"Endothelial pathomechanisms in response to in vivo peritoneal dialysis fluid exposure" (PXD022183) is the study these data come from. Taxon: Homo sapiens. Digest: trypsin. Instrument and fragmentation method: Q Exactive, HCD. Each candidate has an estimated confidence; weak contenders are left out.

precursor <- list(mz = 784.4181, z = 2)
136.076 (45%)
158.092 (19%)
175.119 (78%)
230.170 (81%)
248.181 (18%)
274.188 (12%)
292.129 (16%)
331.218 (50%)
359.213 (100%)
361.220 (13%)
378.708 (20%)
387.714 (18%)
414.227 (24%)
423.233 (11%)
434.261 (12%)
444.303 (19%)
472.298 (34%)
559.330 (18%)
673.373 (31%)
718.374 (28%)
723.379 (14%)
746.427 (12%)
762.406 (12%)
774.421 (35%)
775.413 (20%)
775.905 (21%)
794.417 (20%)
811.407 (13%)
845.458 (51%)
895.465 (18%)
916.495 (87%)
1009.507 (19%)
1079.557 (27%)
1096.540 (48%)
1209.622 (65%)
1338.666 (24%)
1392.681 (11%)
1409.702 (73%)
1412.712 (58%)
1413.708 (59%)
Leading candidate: (+229.16)-ELSNTAAYQSVR [99%]
Formula: C64[13C]4H111N18[15N]O23
Mass error: +0.7 ppm
Share of listed intensity explained: 71%
Cleavages seen: 11 of 11
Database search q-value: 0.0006
Protein match: Sialate O-acetylesterase (SIAE, Q9HAT2)
Observed mass: 1566.822 Da
Fragment assignments: {"136.076": "Y immonium", "158.092": "y1-NH3", "175.119": "y1", "230.170": "whole tag", "274.188": "y2", "292.129": "internal YQ", "331.218": "a1", "359.213": "b1", "361.220": "y3", "444.303": "a2", "472.298": "b2", "559.330": "b3", "673.373": "b4", "723.379": "y6", "746.427": "a5", "774.421": "b5", "775.413": "p-H2O^2+", "775.905": "p-NH3^2+", "794.417": "y7", "845.458": "b6", "895.465": "y8", "916.495": "b7", "1009.507": "y9", "1079.557": "b8", "1096.540": "y10", "1209.622": "y11"}